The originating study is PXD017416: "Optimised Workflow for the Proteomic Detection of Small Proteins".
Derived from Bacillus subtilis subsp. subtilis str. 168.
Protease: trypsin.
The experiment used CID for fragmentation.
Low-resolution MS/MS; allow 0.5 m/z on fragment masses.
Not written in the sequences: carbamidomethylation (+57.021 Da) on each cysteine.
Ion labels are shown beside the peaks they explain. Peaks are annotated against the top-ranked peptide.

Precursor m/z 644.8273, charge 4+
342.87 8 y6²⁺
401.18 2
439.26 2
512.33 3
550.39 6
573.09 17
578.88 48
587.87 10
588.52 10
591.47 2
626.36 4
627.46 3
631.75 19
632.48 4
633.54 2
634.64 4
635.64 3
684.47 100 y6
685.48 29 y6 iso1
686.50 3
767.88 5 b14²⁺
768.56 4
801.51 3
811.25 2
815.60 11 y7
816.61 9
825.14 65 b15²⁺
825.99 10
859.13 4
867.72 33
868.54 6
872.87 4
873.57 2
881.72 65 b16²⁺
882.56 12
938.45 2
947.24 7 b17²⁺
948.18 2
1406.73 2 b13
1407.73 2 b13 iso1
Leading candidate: TGNDAMEVFEQALKNIMPVLEVK (90%)
Elemental formula: C113H186N28O36S2; Explained intensity: 56%; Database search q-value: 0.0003; Protein match: Small ribosomal subunit protein uS7 (rpsG, P21469); Protein's organism: Bacillus subtilis; Residues whose order the peaks leave open: T1-L13, P18-K23